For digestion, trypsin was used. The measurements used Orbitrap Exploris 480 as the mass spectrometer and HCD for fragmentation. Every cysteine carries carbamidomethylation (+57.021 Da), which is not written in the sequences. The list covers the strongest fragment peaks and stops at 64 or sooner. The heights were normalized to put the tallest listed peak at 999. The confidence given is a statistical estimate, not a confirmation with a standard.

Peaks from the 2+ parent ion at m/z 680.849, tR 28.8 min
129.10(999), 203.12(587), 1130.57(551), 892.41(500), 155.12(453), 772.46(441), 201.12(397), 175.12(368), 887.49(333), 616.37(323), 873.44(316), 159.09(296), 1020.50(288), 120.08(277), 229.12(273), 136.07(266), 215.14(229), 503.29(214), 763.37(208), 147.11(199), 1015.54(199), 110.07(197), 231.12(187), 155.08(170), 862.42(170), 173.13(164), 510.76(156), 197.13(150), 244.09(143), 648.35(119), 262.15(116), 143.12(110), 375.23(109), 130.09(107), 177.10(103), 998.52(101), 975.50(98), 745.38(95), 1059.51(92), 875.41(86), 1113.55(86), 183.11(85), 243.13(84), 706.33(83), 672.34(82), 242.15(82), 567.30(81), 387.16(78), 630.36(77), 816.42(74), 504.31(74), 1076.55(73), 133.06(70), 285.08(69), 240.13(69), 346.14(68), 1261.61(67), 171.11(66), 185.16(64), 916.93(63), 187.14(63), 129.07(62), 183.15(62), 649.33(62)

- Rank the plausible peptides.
  1. VMDQDGVIQLSR (prob. 99%)

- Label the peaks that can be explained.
  175.12: y1 | 203.12: a2 | 231.12: b2 | 262.15: y2 | 346.14: b3 | 375.23: y3 | 503.29: y4 | 616.37: y5 | 772.46: y7 | 887.49: y8 | 998.52: y9-NH3 | 1015.54: y9 | 1113.55: y10-NH3 | 1130.57: y10 | 1261.61: y11

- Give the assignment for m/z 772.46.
  m/z 772.46: y7, the last 7 residues (GVIQLSR), charge 1+.

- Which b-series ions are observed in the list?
  b2 and b3.